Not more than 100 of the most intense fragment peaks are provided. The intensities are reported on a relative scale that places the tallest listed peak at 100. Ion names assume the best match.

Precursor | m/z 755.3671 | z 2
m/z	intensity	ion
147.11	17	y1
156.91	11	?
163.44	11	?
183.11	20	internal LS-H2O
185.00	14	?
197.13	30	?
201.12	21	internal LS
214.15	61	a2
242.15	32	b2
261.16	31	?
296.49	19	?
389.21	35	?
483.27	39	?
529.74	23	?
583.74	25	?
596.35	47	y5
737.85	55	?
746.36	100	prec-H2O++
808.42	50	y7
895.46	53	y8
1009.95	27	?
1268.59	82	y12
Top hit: QLSNGDSPDIHAQK (0.90)
PTMs: none; Calculated mass: 1508.7219 Da; Mass error: -1.5 ppm; Bonds covered: 5 of 13; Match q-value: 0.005; Precursor neutral mass: 1508.720 Da; Order not fixed by the main ion series: Q1-L2, S3-D6, P8-D9, I10-Q13

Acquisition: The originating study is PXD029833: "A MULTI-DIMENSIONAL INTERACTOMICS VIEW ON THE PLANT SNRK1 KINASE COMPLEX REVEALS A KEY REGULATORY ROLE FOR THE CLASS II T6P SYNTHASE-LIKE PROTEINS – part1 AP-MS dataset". Material from Arabidopsis thaliana was analysed. Enzyme used for proteolysis: trypsin.